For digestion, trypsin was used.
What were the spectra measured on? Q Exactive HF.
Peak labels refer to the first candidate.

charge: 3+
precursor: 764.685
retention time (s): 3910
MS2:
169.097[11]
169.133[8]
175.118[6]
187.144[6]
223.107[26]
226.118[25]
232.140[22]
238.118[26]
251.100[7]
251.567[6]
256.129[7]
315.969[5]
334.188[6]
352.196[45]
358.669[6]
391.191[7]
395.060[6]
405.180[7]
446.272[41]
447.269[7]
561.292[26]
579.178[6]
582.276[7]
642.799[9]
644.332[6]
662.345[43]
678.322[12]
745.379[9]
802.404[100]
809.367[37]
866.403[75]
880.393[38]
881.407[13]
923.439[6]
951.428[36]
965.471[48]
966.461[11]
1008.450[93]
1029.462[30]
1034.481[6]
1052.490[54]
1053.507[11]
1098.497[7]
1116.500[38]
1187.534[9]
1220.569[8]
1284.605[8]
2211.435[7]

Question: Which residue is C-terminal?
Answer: Arginine (R).

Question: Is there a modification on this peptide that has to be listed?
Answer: Yes. Modification entry: oxidation on M16.

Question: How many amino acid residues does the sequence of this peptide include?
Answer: Residue count: 22.

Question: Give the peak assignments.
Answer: 802.404 = y(8)-CH4SO; 1008.450 = b(10); 866.403 = y(8); 965.471 = y(9)-CH4SO; 352.196 = b(3); 662.345 = y(6); 446.272 = y(4); 1116.500 = y(10); 880.393 = b(8); 809.367 = b(7); 951.428 = b(9); 1029.462 = y(9); 223.107 = int(SY-CO); 561.292 = y(5); 238.118 = int(PAS-H2O); 226.118 = int(AGP); 232.140 = y(2); 678.322 = b(6); 169.097 = int(PA); 642.799 = y(12)^2; 1187.534 = y(11); 745.379 = y(7)-CH4SO; 1284.605 = y(12); 256.129 = int(PAS); 1098.497 = y(10)-H2O; 251.100 = int(SY); 405.180 = b(7)^2; 644.332 = y(6)-H2O; 923.439 = a(9); 334.188 = b(3)-H2O; 175.118 = y(1); 187.144 = a(2)

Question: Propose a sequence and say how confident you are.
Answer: TLHPDNMAAGPASYGM(+15.99)TDTLGR
Estimated probability: 0.99
Also possible: none close

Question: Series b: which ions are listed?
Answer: b3, b6, b7, b8, b9 and b10.

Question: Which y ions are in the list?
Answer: y1, y2, y4, y5, y6, y8, y9, y10, y11 and y12.

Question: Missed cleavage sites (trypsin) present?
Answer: The peptide contains none.

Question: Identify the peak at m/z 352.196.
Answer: Peak at m/z 352.196, assigned b(3): the first 3 residues (TLH), charge 1+.